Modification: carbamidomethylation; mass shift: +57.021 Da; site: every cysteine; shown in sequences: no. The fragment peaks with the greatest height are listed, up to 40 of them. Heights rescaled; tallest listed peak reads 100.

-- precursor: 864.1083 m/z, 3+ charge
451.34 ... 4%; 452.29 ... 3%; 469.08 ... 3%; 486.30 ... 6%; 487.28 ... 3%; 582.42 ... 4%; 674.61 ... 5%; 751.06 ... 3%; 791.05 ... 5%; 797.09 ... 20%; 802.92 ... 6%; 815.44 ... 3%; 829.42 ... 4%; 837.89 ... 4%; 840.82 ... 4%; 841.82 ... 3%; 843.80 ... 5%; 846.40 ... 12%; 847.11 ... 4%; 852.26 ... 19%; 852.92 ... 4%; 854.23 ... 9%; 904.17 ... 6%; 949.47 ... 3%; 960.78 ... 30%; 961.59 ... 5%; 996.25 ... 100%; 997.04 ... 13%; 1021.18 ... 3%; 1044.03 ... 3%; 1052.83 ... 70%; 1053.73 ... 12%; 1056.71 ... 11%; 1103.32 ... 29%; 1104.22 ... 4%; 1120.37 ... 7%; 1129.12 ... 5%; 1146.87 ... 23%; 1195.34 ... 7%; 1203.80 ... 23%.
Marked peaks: 486.30: y4, 674.61: y11++, 854.23: y14++ +DED, 960.78: y16++ +NV, 996.25: y17++ +A, 1052.83: y18++ +I, 1103.32: y19++ +T, 1146.87: y20++ +S, 1203.80: y21++ +N, 846.40: y7-H2O, 582.42: b6-H2O
Putative IDs: {"ALNSTIANVDEDIEKLSYQPQNK": "90%"}
Modified residues: none; Theoretical neutral mass: 2589.2922 Da; Mass error: +4.2 ppm; Matched intensity: 63%; Bonds covered: 9 of 22; Organism: Staphylococcus aureus

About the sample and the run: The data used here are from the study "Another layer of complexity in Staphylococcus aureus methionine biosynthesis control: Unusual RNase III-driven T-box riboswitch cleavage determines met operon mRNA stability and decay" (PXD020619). The biological material was derived from Staphylococcus aureus subsp. aureus str. Newman. Sample details: strain: Newman; material: cells; medium: chemically defined medium without methionine; treatment: methionine addition after methionine deprivation; dose: 10 mM methionine; time: 240 min after methionine addition; method: Orbitrap Elite, label-free. Protease: trypsin. The peptide ions were fragmented by CID. Fragment masses are of low resolution, good to about 0.5 m/z.